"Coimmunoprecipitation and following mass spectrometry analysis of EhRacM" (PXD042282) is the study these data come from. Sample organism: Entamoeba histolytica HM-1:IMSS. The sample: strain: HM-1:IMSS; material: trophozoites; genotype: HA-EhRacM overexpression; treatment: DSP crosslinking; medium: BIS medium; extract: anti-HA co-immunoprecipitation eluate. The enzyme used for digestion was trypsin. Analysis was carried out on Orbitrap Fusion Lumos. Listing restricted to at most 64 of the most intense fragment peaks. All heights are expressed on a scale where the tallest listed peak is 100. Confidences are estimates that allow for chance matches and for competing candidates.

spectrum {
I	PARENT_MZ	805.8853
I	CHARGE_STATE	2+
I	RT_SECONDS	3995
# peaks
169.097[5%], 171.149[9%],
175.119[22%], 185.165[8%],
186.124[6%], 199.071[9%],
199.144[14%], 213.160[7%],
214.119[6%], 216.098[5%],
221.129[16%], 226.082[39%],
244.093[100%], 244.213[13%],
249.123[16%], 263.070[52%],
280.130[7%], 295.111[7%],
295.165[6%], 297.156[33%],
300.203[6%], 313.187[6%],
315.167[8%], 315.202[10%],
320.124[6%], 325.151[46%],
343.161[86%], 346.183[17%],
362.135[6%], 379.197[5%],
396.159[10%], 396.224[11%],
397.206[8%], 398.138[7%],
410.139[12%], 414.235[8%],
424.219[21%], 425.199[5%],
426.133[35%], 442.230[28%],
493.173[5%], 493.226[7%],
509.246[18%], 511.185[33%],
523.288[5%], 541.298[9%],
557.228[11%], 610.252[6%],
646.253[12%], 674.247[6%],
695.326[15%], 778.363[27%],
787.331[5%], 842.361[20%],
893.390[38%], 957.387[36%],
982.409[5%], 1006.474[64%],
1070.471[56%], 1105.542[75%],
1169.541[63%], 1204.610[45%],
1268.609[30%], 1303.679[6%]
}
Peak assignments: 175.119 is y1 | 346.183 is y3 | 509.246 is y4 | 695.326 is y5 | 842.361 is y6 | 957.387 is y7 | 1070.471 is y8 | 1169.541 is y9 | 1268.609 is y10 | 244.093 is b2 | 343.161 is b3 | 442.230 is b4 | 541.298 is b5 | 778.363 is y6-64 | 893.390 is y7-64 | 1006.474 is y8-64 | 1105.542 is y9-64 | 1204.610 is y10-64 | 1303.679 is y11-64 | 226.082 is b2-18 | 325.151 is b3-18 | 424.219 is b4-18 | 425.199 is b4-17 | 523.288 is b5-18 | 216.098 is a2 | 315.167 is a3 | 414.235 is a4 | 171.149 is internal VV-28 | 185.165 is internal VI-28 | 186.124 is internal NV-28 | 199.144 is internal VV | 213.160 is internal VI | 214.119 is internal NV | 263.070 is internal DM(ox) | 313.187 is internal NVV
ID: ENVVVIDM(ox)WYGNR (confidence 99%)
Modifications: oxidation on M8; Monoisotopic mass: 1609.7559 Da; Error: +0.1 ppm; Share of listed intensity explained: 76%; Bonds covered: 10 of 12; Residues the ladder does not order: E1-N2, G11-N12